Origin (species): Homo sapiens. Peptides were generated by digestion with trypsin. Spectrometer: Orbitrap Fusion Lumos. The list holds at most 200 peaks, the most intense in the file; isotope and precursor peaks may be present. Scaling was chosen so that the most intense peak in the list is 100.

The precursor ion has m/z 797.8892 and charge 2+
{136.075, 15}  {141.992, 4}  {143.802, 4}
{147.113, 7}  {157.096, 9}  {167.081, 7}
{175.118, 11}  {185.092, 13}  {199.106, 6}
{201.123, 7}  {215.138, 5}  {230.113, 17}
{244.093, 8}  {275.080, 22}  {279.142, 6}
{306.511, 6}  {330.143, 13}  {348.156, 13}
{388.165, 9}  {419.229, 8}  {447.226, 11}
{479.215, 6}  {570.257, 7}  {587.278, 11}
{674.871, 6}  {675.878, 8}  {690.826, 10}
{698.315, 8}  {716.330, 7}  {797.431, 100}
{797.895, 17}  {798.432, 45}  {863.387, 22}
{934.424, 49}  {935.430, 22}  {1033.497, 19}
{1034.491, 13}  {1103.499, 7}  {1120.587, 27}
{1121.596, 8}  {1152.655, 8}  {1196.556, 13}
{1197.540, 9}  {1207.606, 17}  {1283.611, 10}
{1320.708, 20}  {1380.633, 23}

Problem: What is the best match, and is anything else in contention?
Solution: ITPSYVAFT(fo)PEGER
Match confidence: 90%
Other candidates: none

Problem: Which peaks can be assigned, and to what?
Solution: y8 (934.42) | y12 (1380.63) | y7 (863.39) | y8 iso1 (935.43) | y9 (1033.50) | precursor++ (797.90) | imm. Y (136.08) | internal PS (185.09) | internal PSY-H2O (330.14) | internal PSY (348.16) | y9 iso1 (1034.49) | y10 (1196.56) | y1 (175.12) | y5 (587.28) | internal PSYV (447.23) | y12++ (690.83) | internal PS-CO (157.10) | y6-H2O (698.32) | y6 (716.33) | internal PS-H2O (167.08) | y5-NH3 (570.26) | internal TP (199.11) | b2 (215.14)

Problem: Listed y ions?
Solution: y1, y5, y6, y7, y8, y9, y10 and y12.